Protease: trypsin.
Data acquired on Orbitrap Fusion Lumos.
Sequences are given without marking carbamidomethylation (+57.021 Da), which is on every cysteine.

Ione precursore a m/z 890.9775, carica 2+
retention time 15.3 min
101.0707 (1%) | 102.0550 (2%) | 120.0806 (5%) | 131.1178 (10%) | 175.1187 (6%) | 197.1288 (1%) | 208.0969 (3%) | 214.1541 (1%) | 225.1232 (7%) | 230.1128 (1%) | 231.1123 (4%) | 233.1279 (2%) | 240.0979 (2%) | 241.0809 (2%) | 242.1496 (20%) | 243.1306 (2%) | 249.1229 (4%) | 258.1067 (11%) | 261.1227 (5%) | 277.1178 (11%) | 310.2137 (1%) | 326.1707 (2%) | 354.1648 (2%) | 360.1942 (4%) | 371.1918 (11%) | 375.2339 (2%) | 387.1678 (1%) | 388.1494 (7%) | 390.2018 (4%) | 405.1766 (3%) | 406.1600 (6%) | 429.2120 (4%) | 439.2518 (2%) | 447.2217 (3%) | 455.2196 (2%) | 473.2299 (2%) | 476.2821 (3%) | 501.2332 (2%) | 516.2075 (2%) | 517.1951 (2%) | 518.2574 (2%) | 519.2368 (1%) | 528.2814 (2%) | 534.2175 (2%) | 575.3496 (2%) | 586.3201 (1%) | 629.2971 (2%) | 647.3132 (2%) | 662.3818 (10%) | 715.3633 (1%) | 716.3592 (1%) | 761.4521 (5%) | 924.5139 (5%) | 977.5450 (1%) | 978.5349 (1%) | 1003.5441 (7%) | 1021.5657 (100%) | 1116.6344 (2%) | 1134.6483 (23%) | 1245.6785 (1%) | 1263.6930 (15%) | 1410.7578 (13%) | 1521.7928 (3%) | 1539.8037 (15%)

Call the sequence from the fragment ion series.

From precursor m/z 890.9775 and charge 2+, the neutral mass comes to 1779.940 Da.

Reading the y ions from the C-terminus, with water plus a proton (19.018) as the start:
y1 175.1187: +156.1009 = R
y3 375.2339: +200.1152 = maybe L/I + S, or T + V; order not shown
y4 476.2821: +101.0482 = T
y5 575.3496: +99.0675 = V
y6 662.3818: +87.0322 = S
y7 761.4521: +99.0703 = V
y8 924.5139: +163.0618 = Y
y9 1021.5657: +97.0518 = P
y10 1134.6483: +113.0826 = L/I
y11 1263.6930: +129.0447 = E
y12 1410.7578: +147.0648 = F
y13 1539.8037: +129.0459 = E
Mass difference, last y ion to MH+: 241.14 = maybe L/I + Q; order not shown

b series | from N-terminus | start H+ (1.007):
b2 242.1496: +241.1423 = maybe L/I + Q; order not shown
b3 371.1918: +129.0422 = E
b4 518.2574: +147.0656 = F

Together the steps give [241.1423 Da]EFELPYVSVT[200.1152 Da]R, with each open stretch written as its mass. Any L could be I.

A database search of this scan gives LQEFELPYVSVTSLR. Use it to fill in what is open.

LQ weighs 241.143, for the gap of 241.1423.
SL weighs 200.116, for the gap of 200.1152.
The peptide's calculated mass is 1779.941 Da.

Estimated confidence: 99%
Peak annotations: 1021.5657 is y9 | 1134.6483 is y10 | 242.1496 is b2 | 1539.8037 is y13 | 1263.6930 is y11 | 1410.7578 is y12 | 371.1918 is b3 | 277.1178 is int(EF) | 258.1067 is int(QE) | 662.3818 is y6 | 388.1494 is int(EFE-18) | 225.1232 is b2-17 | 175.1187 is y1 | 406.1600 is int(EFE) | 924.5139 is y8 | 120.0806 is immonium F | 761.4521 is y7 | 261.1227 is int(PY) | 390.2018 is int(FEL) | 360.1942 is int(PYV) | 249.1229 is int(EF-28) | 476.2821 is y4 | 1521.7928 is y13-18 | 405.1766 is int(QEF) | 447.2217 is int(PYVS) | 233.1279 is int(PY-28) | 354.1648 is b3-17 | 629.2971 is b5-18 | 240.0979 is int(QE-18) | 575.3496 is y5 | 501.2332 is b4-17 | 1116.6344 is y10-18 | 102.0550 is immonium E | 375.2339 is y3 | 534.2175 is int(QEFE) | 518.2574 is b4 | 387.1678 is int(QEF-18) | 1245.6785 is y11-18 | 214.1541 is a2 | 101.0707 is immonium Q | 230.1128 is int(QE-28)